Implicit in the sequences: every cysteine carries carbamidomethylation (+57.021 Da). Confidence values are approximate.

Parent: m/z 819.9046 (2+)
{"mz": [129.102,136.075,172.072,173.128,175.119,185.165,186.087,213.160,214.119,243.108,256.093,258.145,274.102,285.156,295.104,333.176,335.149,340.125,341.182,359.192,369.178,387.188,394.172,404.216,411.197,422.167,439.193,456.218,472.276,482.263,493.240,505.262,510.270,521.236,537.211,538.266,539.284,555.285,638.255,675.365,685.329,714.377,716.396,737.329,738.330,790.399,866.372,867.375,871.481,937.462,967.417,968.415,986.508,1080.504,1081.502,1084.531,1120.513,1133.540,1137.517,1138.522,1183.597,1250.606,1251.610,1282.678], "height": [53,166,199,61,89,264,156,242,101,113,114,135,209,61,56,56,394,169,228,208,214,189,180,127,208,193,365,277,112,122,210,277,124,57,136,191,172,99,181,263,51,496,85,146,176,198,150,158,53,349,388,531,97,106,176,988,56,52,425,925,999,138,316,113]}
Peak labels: 333.176 y3 +GEK, 404.216 y4 +A, 505.262 y5 +T, 675.365 y7 +GI, 790.399 y8 +D, 937.462 y9 +F, 1084.531 y10 +F, 1183.597 y11 +V, 1282.678 y12 +V, 172.072 b2 +GN, 243.108 b3 +A, 456.218 b5 +NV, 555.285 b6 +V, 129.102 y1-H2O, 258.145 y2-H2O, 387.188 y4-NH3, 340.125 b4-NH3, 439.193 b5-NH3, 538.266 b6-NH3, 685.329 b7-NH3, 285.156 ANV internal
Sequences that fit: {"GNANVVFFDGITAGEK": "fairly high"}
Modifications: none | Elemental formula: C73H111N19O24 | Error: -6.3 ppm | Matched intensity: 38% | Cleavages seen: 11 of 15 | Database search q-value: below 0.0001 | Precursor neutral mass: 1637.795 Da

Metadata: Source organism: Escherichia coli. Sample details: strain: K-12; material: cell pellet; medium: M9 minimal medium with glucose. Protease for the digest: trypsin. How were the spectra acquired? On Q Exactive Plus, using HCD.